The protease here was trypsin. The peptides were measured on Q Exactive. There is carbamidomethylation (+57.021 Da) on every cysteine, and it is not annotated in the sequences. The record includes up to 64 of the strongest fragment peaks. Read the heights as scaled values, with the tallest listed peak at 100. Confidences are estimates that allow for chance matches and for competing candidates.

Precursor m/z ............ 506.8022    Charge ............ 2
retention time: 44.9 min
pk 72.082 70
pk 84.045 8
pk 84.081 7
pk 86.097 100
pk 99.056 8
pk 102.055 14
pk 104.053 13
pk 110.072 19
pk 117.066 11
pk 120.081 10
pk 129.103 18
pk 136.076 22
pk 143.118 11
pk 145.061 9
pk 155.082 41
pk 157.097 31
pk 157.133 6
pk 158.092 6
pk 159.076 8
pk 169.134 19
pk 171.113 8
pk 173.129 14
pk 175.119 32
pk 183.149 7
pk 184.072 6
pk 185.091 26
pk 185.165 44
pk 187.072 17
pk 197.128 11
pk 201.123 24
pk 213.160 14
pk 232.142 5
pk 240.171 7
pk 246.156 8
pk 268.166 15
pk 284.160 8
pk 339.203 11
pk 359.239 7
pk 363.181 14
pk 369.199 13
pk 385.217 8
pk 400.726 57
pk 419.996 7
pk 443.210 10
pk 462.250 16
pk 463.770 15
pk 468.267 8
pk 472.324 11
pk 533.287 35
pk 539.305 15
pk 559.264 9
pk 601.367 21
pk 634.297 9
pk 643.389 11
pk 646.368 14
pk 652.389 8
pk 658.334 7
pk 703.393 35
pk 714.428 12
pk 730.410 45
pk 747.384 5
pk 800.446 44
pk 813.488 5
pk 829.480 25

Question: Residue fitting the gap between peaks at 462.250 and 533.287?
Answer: Measured gap 71.037 versus residue mass 71.037: a match to alanine (A).

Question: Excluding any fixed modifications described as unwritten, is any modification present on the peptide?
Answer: None.

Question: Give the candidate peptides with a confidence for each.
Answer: VLPGIAVGMR 0.99

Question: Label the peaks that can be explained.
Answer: 72.082 -> Imm-V, 86.097 -> Imm-L/I, 104.053 -> Imm-M, 129.103 -> internal VG-CO, 143.118 -> internal GI-CO, 155.082 -> internal PG, 157.097 -> internal VG, 158.092 -> y(1)-NH3, 171.113 -> internal GI, 175.119 -> y(1), 185.165 -> a(2), 213.160 -> b(2), 268.166 -> internal LPG, 339.203 -> internal PGIA, 363.181 -> y(3), 400.726 -> y(8)++, 462.250 -> y(4), 533.287 -> y(5), 646.368 -> y(6), 703.393 -> y(7), 800.446 -> y(8)
Likely also present: SPVEELLAR, charge 2, m/z 507.28; its peaks: 185.091 -> b(2), 246.156 -> y(2), 284.160 -> b(3), 359.239 -> y(3), 472.324 -> y(4), 601.367 -> y(5), 730.410 -> y(6), 829.480 -> y(7)